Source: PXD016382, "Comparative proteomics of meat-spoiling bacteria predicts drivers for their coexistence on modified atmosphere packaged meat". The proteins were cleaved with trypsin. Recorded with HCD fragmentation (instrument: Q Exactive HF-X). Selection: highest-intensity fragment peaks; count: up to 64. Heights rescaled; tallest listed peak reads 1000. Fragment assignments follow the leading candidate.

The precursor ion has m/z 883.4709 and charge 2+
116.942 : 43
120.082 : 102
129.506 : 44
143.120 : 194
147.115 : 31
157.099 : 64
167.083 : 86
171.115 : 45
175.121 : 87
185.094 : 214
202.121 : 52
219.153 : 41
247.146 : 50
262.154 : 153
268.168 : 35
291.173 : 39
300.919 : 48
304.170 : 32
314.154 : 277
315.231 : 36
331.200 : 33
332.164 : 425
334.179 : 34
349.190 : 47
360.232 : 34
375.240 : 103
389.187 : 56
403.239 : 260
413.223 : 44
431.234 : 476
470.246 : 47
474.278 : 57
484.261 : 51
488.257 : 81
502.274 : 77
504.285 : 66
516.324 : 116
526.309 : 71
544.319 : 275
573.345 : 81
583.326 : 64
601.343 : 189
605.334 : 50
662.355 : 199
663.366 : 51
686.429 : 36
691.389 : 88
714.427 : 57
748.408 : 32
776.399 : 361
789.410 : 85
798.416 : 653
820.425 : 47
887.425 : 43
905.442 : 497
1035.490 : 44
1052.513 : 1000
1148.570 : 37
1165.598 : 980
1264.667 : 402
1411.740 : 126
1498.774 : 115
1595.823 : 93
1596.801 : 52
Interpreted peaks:
120.082,immonium F
143.120,a2
157.099,internal PS-CO
167.083,internal PS-H2O
171.115,b2
175.121,y1
185.094,internal PS
219.153,internal FV-CO
247.146,internal FV
262.154,y2
268.168,b3
314.154,internal PSF-H2O
332.164,internal PSF
334.179,internal SFV
360.232,internal FVL
375.240,y3
431.234,internal PSFV
474.278,a5
484.261,b5-H2O
502.274,b5
504.285,y4
544.319,internal PSFVL
573.345,a6
583.326,b6-H2O
601.343,b6
605.334,y5
662.355,y6
686.429,a7
691.389,internal PSFVLF
714.427,b7
776.399,y7
789.410,y14-H2O(2+)
798.416,y14(2+)
887.425,y8-H2O
905.442,y8
1035.490,y9-NH3
1052.513,y9
1148.570,y10-NH3
1165.598,y10
1264.667,y11
1411.740,y12
1498.774,y13
1595.823,y14
Proposed sequence: GIPSFVLFENGTEISR
Certainty: 99%
Modifications: none
Molecular formula: C80H124N20O25
Precursor mass error: +12.8 ppm
Share of listed intensity explained: 87%
Precursor neutral mass: 1764.927 Da